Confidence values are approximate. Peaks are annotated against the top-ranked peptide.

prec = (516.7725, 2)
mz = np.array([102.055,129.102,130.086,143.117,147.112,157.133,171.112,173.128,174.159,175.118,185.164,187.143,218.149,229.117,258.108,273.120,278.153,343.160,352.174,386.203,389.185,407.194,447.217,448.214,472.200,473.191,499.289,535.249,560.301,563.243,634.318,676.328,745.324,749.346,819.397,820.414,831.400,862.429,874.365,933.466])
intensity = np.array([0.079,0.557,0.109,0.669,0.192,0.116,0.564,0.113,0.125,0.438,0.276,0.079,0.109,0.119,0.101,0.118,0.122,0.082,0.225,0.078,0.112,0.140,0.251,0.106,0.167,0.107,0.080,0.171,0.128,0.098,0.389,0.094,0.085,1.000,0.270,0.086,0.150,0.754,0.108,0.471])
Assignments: 749.346 y6; 862.429 y7; 143.117 a2; 171.112 b2; 129.102 y1-H2O; 933.466 y8; 634.318 y5; 147.112 y1; 535.249 y4; 472.200 internal DVQE; 407.194 y3; 278.153 y2; 229.117 internal ID; 389.185 y3-H2O; 130.086 y1-NH3; 258.108 internal QE; 343.160 internal DVQ; 102.055 imm E
Match: VAIDVQEMK (99%)
Cleavages seen: 8 of 8 | Protein match: Cysteine desulfurase IscS (iscS, Q9KTY2) | Neutral mass: 1031.530 Da

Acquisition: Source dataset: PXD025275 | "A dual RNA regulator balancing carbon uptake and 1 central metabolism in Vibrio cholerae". Sample from Vibrio cholerae O1 biovar El Tor str. N16961. Anti-FLAG co-immunoprecipitation from mid-log LB cultures; SP3 cleanup, reduction, alkylation, trypsin digestion; nanoLC on Acclaim PepMap C18 (50 cm) coupled to Q Exactive Plus; Proteome Discoverer SequestHT search. Recorded for this sample: material: cell lysate immunoprecipitate; genotype: wild type with SPA-tagged vcdP over-expression plasmid; treatment: anti-FLAG pull-down; medium: LB; time: mid-log phase. The protease used was trypsin. Acquisition details: instrument Q Exactive Plus, fragmentation HCD.